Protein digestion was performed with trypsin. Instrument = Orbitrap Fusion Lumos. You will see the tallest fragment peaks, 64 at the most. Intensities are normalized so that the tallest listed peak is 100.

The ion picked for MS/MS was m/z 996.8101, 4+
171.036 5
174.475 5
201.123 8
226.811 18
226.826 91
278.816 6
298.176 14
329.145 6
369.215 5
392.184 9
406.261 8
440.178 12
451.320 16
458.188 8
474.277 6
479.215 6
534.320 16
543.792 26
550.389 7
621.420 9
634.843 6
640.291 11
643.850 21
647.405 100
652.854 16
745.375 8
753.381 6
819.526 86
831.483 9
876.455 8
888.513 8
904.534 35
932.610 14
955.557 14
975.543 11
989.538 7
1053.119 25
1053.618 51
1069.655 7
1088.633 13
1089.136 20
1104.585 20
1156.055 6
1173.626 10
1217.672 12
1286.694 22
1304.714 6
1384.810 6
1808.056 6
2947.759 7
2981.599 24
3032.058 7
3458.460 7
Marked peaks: 201.123 = internal LS, 298.176 = internal LPS, 329.145 = internal PSGS, 369.215 = internal APVT, 392.184 = internal LYD, 406.261 = b(1), 451.320 = y(1), 458.188 = internal PSGSE, 479.215 = internal SLYD, 534.320 = b(2), 550.389 = y(2), 621.420 = y(3), 647.405 = b(3), 819.526 = y(5), 831.483 = b(5), 888.513 = b(6), 904.534 = y(15)++, 932.610 = y(6), 975.543 = b(7), 1053.119 = y(18)++, 1053.618 = y(18)++ iso1, 1088.633 = y(19)++, 1089.136 = y(19)++ iso1, 1104.585 = b(8), 1217.672 = b(9), 1286.694 = b(10)-H2O, 1304.714 = b(10), 1384.810 = y(10), 1808.056 = y(15)
ID: [+304.2071]-TQLPSGSELSLYDIAPVTPGVAVDLSHIPTAVK[+304.2071] (99%)
Modified residues: a TMTpro tag on the N-terminus and a TMTpro tag on K33
Elemental formula: C168[13C]14H297N39[15N]4O55
Calculated monoisotopic mass: 3983.2116 Da
Bonds covered: 18 of 32
Neutral mass: 3983.211 Da